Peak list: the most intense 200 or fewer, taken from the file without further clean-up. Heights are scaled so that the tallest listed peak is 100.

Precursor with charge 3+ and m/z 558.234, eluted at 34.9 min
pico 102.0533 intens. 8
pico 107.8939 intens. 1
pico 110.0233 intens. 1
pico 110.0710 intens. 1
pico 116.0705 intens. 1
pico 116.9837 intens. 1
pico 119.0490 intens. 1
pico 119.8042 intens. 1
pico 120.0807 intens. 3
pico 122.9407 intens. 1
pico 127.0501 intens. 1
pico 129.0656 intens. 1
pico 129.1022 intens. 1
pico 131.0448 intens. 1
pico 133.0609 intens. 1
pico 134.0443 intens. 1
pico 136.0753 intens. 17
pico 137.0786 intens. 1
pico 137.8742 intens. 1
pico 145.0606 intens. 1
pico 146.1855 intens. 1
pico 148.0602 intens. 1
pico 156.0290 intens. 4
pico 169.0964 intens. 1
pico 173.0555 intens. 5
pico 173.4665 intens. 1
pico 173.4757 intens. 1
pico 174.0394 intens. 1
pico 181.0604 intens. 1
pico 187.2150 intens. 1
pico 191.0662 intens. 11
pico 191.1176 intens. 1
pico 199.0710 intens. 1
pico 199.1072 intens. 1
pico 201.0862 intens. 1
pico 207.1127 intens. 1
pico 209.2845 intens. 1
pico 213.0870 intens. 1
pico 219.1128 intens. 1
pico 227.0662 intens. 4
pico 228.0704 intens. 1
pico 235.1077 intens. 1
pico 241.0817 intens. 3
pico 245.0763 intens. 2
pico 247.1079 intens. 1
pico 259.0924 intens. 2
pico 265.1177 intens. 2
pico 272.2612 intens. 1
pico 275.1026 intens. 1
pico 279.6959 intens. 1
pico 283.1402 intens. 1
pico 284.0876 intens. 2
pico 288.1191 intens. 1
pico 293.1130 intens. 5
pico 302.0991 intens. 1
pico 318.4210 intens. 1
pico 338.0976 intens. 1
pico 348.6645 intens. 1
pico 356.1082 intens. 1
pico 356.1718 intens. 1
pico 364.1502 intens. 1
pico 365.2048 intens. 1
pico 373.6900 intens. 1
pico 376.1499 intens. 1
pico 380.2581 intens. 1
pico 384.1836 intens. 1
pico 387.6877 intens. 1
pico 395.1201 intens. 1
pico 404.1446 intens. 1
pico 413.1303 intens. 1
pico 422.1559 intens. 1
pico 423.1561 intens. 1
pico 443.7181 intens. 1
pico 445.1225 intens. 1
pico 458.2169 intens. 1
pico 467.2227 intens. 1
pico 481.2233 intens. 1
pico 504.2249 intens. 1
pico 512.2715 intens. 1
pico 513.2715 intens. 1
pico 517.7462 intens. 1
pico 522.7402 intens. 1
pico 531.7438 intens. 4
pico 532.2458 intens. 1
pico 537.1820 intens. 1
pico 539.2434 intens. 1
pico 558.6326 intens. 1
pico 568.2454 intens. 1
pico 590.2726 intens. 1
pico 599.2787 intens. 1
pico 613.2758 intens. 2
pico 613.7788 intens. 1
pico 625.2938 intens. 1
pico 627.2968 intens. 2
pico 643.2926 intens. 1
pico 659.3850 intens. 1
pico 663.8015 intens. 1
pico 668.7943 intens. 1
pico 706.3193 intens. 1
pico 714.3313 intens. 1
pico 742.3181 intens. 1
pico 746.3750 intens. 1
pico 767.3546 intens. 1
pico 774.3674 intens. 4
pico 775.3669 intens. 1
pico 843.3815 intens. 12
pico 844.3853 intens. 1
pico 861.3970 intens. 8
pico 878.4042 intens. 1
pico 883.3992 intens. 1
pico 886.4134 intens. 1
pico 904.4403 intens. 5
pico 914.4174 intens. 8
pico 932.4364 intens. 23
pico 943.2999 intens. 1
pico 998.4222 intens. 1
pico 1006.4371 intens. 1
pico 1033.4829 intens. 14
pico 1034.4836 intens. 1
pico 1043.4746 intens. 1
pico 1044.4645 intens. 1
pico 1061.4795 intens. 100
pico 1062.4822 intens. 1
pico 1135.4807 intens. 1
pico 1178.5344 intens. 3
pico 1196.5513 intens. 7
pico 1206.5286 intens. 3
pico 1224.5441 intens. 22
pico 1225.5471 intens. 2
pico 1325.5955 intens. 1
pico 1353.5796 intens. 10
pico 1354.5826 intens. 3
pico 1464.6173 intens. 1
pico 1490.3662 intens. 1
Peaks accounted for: 191.07 y2 +DG, 219.11 b2 +FA, 356.17 b3 +H, 512.27 b4 +R, 627.30 b5 +D, 774.37 b6 +F, 387.69 b6++, 861.40 b7 +S, 932.44 b8 +A, 1061.48 b9 +E, 1224.54 b10 +Y, 1353.58 b11 +E, 173.06 y2-H2O, 302.10 y3-H2O, 843.38 b7-H2O, 914.42 b8-H2O, 1043.47 b9-H2O, 1206.53 b10-H2O, 1464.62 b12-H2O, 191.12 a2, 746.38 a6, 904.44 a8, 1033.48 a9, 1196.55 a10, 1325.60 a11, 201.09 internal AE, 207.11 internal FS-CO, 227.07 internal ED-H2O, 235.11 internal FS, 241.08 internal EE-H2O, 245.08 internal ED, 259.09 internal EE, 265.12 internal EY-CO, 275.10 internal EY-H2O, 288.12 internal SAE, 293.11 internal EY, 364.15 internal AEY, 365.20 internal AHR, 404.14 internal EYE-H2O, 422.16 internal EYE, 537.18 internal YEED, 110.07 imm. H, 120.08 imm. F, 136.08 imm. Y, 137.08 imm. Y M+1, 228.07 internal ED-H2O M+1, 423.16 internal EYE M+1, 513.27 b4 M+1, 775.37 b6 M+1, 844.39 b7-H2O M+1, 1034.48 a9 M+1, 1062.48 b9 M+1, 1225.55 b10 M+1, 1354.58 b11 M+1
Shortlist:
1. FAHRDFSAEYEEDG	0.99
Modified residues: none | Formula: C73H97N19O27 | Explained intensity: 84% | Protein's organism: Homo sapiens | Precursor neutral mass: 1671.680 Da | Order not shown by the fragments: F1-A2, D13-G14

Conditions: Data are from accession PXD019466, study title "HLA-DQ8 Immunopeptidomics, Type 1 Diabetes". Sample from Homo sapiens. Peptides presented by HLA-DQ8 were immunopurified from one EBV-transformed B lymphoblastoid cell line to identify linear, spliced and modified peptides. The design is a single sample split into HPLC fractions, with no comparison between conditions. Experimental condition: material: B lymphoblastoid cells (EBV-transformed), HLA-DQ8 immunopurified peptides; extract: anti-HLA-DQ immunoaffinity, acid elution. Digestion: none; peptides measured without protease treatment. Mass spectrometer: Orbitrap Fusion.